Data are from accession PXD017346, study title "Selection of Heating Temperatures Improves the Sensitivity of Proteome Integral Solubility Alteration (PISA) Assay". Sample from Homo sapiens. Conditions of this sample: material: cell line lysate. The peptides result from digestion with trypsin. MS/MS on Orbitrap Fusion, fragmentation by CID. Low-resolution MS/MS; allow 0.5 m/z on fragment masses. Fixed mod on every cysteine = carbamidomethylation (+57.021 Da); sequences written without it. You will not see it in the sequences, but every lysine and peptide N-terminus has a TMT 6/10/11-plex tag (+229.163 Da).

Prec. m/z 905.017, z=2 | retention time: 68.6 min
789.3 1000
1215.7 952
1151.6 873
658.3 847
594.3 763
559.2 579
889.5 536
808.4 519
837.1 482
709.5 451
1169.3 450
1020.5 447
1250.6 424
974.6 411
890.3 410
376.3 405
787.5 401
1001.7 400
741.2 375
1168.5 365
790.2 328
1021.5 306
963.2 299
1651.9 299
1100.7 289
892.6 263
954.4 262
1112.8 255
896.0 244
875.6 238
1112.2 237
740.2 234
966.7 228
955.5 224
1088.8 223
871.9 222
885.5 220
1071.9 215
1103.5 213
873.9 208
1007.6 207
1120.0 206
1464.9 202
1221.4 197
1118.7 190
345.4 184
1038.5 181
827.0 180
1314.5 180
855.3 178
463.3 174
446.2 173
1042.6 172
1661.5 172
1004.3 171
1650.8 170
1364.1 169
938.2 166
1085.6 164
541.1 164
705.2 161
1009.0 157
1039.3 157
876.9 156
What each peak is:
y1 +K 376.3
y2 +S 463.3
y3 +M 594.3
y4 +D 709.5
y5 +V 808.4
y7 +LV 1020.5
y8 +M 1151.6
y9 +V 1250.6
y11 +TL 1464.9
b2 +DT 446.2
b3 +L 559.2
b4 +V 658.3
b5 +M 789.3
b7 +LV 1001.7
b8 +V 1100.7
b9 +D 1215.7
b3-H2O 541.1
p-H2O^2+ 896.0
b5 isotope 790.2
y7 isotope 1021.5
Proposed sequence: DTLVMLVVDMSK (confidence 0.99)
Share of listed intensity explained: 47%; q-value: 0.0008; Organism: Homo sapiens; Neutral mass: 1808.019 Da